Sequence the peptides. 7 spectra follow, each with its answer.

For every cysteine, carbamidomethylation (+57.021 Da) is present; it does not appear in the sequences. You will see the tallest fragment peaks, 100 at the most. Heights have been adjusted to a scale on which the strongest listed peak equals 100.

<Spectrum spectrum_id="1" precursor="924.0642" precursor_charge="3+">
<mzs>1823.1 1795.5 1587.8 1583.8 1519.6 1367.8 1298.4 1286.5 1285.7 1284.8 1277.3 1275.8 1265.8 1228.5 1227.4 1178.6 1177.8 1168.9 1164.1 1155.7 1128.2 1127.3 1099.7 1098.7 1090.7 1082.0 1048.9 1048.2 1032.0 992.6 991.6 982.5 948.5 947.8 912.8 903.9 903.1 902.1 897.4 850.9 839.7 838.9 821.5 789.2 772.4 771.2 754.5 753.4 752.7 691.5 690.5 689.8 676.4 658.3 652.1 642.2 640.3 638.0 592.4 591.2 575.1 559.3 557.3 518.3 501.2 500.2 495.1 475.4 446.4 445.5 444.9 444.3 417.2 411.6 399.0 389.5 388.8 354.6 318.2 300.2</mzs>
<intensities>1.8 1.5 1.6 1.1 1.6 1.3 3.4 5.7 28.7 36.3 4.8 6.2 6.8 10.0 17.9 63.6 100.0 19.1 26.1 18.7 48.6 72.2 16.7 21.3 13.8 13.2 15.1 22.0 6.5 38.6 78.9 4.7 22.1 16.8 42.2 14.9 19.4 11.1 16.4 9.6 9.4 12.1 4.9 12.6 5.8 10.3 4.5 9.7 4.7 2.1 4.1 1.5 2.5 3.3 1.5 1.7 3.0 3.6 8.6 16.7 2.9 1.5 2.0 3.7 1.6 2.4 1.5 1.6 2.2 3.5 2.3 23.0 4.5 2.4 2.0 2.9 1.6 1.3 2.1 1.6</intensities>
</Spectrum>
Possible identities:
1. TTDVTGTISAFTADDGSSAEMVM[Oxidation]PGDR with a sodium ion in place of a proton (+21.982 Da) (unlocalised) - probable
Marked peaks: 318.2 b3; 417.2 b4; 444.3 y4; 500.2 b5-H2O; 518.3 b5; 591.2 y5; 592.4 y5 iso1; 658.3 b7-H2O; 676.4 b7; 690.5 y6; 691.5 y6 iso1; 752.7 y14++; 789.2 b8; 821.5 y7; 838.9 y16++; 902.1 b19-H2O++; 912.8 y17++; 947.8 y18++; 982.5 y19-H2O++; 991.6 y19++; 1032.0 b21-H2O++; 1048.2 y20++; 1090.7 b22++; 1098.7 y21++; 1127.3 y22++; 1164.1 b23++; 1168.9 y23-H2O++ or y23-NH3++; 1177.8 y23++; 1227.4 y24++; 1284.8 y25++

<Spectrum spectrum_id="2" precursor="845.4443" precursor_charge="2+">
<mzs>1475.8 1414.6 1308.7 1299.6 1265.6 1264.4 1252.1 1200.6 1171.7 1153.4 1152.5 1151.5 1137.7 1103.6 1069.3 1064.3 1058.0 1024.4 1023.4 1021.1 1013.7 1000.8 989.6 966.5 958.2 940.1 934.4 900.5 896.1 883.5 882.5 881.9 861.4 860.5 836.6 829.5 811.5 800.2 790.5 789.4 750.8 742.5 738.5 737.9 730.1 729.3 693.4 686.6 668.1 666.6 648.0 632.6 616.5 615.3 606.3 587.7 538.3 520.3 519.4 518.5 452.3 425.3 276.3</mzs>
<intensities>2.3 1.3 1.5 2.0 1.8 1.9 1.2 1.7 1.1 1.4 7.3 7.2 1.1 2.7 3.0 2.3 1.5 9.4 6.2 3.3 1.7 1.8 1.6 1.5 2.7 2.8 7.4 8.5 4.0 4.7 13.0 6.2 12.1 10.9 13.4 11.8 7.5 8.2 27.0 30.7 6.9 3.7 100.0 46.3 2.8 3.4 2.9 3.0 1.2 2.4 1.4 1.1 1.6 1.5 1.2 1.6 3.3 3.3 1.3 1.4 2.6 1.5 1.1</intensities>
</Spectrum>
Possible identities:
1. TIPLLQYAPSSQN[Deamidated]TR - probable
Modifications: deamidation on N13
Calculated mass: 1688.8733 Da
Precursor error: +0.4 ppm
Marked peaks: 520.3 b5-H2O; 538.3 b5; 666.6 b6; 693.4 y6; 738.5 y13++; 811.5 b7-H2O; 829.5 b7; 836.6 prec-H2O++; 861.4 y8; 882.5 b8-H2O; 900.5 b8; 1024.4 y9; 1152.5 y10; 1153.4 y10 iso1; 1299.6 b12; 1475.8 y13

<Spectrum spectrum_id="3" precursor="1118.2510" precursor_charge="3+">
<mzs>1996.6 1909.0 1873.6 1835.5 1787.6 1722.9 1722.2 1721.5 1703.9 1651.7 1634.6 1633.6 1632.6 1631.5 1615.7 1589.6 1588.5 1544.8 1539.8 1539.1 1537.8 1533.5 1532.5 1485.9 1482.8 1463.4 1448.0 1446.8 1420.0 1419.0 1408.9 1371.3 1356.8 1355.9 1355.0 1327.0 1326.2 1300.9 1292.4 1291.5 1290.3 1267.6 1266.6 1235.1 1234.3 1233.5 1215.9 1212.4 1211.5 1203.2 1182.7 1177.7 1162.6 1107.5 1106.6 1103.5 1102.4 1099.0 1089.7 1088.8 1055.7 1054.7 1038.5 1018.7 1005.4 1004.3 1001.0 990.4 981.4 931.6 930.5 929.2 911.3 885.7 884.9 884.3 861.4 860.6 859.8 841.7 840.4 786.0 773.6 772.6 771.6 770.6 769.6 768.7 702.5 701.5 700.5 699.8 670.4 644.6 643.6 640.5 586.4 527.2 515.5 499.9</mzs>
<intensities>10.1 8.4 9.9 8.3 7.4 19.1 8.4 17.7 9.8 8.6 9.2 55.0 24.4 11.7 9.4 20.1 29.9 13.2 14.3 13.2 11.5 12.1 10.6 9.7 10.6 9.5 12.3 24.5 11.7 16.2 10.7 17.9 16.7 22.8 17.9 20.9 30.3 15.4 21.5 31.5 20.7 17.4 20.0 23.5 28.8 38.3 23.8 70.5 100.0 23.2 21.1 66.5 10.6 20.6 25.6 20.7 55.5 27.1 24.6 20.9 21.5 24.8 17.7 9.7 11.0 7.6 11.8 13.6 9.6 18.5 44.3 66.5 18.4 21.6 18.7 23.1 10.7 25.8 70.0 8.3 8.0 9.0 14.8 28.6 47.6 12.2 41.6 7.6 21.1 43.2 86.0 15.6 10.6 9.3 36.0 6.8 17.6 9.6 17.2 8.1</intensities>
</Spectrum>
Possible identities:
1. LGVLDAAECPPTFCTPPELVQGIIAGGAGALVR isolated at M+3 - probable
Modifications: only the fixed ones
Calculated mass: 3348.7210 Da
Marked peaks: 515.5 y5; 586.4 y6; 640.5 b7; 643.6 y7; 644.6 y7 iso1; 700.5 y8; 701.5 y8 iso1; 769.6 b8; 770.6 b8 iso1; 771.6 y9; 772.6 y9 iso1; 859.8 y18++; 990.4 y20++; 1054.7 y12; 1162.6 y23++; 1182.7 y13; 1211.5 y24++; 1233.5 b23++; 1290.3 b24++; 1291.5 y25++; 1355.9 y26++; 1446.8 b29++; 1539.1 b31++; 1588.5 b32++

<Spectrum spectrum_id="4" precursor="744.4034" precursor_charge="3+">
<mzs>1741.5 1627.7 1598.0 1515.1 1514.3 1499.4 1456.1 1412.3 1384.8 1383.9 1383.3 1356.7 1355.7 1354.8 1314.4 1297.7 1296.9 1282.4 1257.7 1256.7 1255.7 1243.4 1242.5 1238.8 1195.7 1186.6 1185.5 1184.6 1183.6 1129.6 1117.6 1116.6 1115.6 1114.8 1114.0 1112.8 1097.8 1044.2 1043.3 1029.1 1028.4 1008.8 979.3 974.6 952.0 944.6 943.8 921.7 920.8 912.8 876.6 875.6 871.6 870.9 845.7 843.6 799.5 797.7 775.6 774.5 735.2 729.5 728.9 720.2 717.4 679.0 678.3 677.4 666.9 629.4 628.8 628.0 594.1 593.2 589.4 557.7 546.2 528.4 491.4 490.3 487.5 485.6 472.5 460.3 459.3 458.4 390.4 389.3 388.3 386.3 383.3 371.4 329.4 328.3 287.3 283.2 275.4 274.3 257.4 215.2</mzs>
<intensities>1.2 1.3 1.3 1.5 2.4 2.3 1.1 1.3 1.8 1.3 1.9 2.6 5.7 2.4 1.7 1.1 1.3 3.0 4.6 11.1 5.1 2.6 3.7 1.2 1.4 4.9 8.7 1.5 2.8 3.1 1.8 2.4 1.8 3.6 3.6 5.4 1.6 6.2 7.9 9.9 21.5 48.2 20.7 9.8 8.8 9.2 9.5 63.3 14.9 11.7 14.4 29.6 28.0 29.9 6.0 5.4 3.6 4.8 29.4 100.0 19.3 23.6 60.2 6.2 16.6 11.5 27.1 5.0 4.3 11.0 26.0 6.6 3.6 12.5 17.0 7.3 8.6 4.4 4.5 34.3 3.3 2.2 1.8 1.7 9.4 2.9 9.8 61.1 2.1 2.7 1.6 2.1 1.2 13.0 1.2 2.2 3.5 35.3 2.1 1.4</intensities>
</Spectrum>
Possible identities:
1. TLLMSPAMVVAAAVTGQVTDVR isolated at M+1 - confident
Modifications: none
Calculated mass: 2229.1861 Da
Marked peaks: 215.2 b2; 274.3 y2; 328.3 b3; 389.3 y3; 390.4 y3 iso1; 459.3 b4; 460.3 b4 iso1; 490.3 y4; 491.4 y4 iso1; 528.4 b5-H2O; 589.4 y5; 593.2 b12++; 628.8 b13++; 678.3 b14++; 717.4 y6; 728.9 b15++; 774.5 y7; 775.6 y7 iso1; 870.9 b18++; 875.6 y8; 876.6 y8 iso1; 912.8 b19-H2O++; 921.7 b19++; 952.0 y19++; 974.6 y9; 979.3 b20++; 1008.8 y20++; 1028.4 b21++; 1116.6 y11; 1117.6 y11 iso1; 1256.7 b13; 1257.7 b13 iso1; 1355.7 b14; 1356.7 b14 iso1

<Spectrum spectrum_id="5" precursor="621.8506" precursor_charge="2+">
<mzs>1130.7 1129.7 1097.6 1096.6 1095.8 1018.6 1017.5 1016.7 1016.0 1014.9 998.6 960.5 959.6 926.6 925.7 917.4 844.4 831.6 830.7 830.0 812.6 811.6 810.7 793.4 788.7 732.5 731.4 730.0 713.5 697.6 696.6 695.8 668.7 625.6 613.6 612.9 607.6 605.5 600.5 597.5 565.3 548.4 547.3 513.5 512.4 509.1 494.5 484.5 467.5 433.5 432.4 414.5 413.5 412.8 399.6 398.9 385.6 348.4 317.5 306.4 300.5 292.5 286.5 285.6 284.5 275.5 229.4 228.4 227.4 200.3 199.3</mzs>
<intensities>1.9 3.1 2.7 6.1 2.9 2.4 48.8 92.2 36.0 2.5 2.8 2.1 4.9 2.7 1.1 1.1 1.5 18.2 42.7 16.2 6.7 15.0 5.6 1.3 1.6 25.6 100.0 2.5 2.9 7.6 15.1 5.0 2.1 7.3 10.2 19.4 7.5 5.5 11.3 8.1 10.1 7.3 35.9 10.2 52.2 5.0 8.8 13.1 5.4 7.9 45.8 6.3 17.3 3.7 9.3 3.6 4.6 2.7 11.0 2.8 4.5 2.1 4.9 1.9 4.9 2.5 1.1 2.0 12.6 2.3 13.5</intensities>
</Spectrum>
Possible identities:
1. ILGEVIADN[Deamidated]GLK - confident
Modifications: deamidation on N9
Calculated mass: 1241.6867 Da
Precursor error: -0.1 ppm
Marked peaks: 199.3 a2; 227.4 b2; 284.5 b3; 317.5 y3; 413.5 b4; 432.4 y4; 433.5 y4 iso1; 484.5 a5; 494.5 b5-H2O; 509.1 y10++; 512.4 b5; 513.5 b5 iso1; 547.3 y5; 548.4 y5 iso1; 565.3 y11++; 597.5 a6; 600.5 y6-H2O; 607.6 b6-H2O; 612.9 prec-H2O++; 625.6 b6; 668.7 a7; 696.6 b7; 697.6 b7 iso1; 713.5 y7-H2O; 731.4 y7; 732.5 y7 iso1; 811.6 b8; 830.7 y8; 831.6 y8 iso1; 926.6 b9; 959.6 y9; 960.5 y9 iso1; 998.6 y10-H2O; 1016.7 y10; 1017.5 y10 iso1; 1096.6 b11; 1097.6 b11 iso1; 1129.7 y11; 1130.7 y11 iso1

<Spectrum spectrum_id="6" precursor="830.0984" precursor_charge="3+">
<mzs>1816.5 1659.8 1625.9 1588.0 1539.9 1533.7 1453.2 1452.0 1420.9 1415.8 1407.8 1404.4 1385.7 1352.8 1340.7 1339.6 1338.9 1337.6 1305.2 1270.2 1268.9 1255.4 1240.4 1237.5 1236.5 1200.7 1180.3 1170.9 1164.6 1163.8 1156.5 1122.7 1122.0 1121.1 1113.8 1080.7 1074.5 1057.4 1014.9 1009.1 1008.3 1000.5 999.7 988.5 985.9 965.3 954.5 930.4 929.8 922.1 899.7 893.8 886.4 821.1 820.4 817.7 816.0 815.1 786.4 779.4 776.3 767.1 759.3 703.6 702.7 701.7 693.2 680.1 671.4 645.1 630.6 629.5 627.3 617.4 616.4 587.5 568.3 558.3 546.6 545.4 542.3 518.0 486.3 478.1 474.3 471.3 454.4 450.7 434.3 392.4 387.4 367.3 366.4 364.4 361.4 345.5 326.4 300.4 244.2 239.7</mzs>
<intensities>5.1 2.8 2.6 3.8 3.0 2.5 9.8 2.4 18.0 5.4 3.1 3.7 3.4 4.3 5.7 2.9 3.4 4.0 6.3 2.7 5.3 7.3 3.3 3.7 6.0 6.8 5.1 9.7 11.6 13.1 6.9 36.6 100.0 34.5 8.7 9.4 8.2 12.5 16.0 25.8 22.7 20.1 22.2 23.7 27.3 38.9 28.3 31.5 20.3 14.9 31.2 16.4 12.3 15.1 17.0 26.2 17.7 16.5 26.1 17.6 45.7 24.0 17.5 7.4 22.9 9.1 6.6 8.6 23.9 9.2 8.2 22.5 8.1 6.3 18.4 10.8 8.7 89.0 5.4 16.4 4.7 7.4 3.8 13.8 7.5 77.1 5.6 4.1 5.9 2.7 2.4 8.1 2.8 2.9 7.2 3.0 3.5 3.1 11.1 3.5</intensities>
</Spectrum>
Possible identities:
1. SLYNPEILDPIFADLDISPQAR isolated at M+1 - confident
Modifications: none
Calculated mass: 2486.2693 Da
Marked peaks: 471.3 y4; 478.1 b4; 558.3 y5; 671.4 y6; 701.7 b12++; 779.4 y14++; 786.4 y7; 899.7 y8; 930.4 b8; 965.3 b17++; 1009.1 b18++; 1057.4 b19++; 1122.0 b20++; 1200.7 y21++; 1385.7 b12-NH3; 1539.9 y14-H2O

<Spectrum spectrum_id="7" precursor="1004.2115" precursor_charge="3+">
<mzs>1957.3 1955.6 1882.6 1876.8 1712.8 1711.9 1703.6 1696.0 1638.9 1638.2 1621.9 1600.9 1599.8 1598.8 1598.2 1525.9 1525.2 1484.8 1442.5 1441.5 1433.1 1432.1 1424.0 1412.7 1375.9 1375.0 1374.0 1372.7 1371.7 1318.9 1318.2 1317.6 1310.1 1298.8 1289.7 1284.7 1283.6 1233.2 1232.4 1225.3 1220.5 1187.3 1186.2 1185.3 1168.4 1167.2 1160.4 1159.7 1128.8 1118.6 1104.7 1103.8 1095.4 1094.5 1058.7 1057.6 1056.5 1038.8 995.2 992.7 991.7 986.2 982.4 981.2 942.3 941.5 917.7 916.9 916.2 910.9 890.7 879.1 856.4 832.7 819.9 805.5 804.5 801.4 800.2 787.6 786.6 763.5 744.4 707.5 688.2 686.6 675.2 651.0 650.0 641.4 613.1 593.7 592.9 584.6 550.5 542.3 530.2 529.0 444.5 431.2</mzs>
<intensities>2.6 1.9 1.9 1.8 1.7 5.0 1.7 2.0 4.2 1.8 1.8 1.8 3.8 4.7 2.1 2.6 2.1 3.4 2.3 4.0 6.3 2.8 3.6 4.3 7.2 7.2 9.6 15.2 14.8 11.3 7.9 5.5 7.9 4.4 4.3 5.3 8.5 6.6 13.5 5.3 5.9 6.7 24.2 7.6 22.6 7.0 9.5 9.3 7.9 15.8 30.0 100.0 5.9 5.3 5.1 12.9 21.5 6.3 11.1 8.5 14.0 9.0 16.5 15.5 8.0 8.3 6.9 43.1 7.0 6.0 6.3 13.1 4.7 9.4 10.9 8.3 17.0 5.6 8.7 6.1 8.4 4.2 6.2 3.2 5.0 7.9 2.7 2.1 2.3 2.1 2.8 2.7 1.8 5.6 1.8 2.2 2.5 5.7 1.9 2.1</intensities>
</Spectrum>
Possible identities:
1. YVLGNKEPQVGLLNIGEEPSKGNELALK isolated at M+1 - confident
Modifications: none
Calculated mass: 3008.6183 Da
Marked peaks: 650.0 b12++; 675.2 b6; 744.4 y7; 763.5 b14++; 800.2 y15++; 804.5 b7; 805.5 b7 iso1; 819.9 b15++; 879.1 y25+++; 916.9 y26+++; 941.5 y18++ or y9-H2O; 982.4 y19-H2O++ or y19-NH3++; 1056.5 y10; 1057.6 y10 iso1; 1103.8 y21++; 1128.8 b10; 1232.4 y23++; 1283.6 b24++; 1298.8 b12; 1317.6 y25++; 1371.7 y13; 1372.7 y13 iso1; 1374.0 y26++; 1375.9 b26++; 1432.1 b27++; 1484.8 y14; 1525.9 b14; 1598.8 y15; 1599.8 y15 iso1; 1638.9 b15; 1696.0 b16; 1711.9 y16; 1712.8 y16 iso1

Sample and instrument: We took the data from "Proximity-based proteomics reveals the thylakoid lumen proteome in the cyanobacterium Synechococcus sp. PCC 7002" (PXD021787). Species listed for the study: Synechococcus sp. and Picosynechococcus sp. PCC 7002. The proteins had been digested by trypsin. Run on Q Exactive HF-X. Low-resolution MS/MS; allow 0.5 m/z on fragment masses.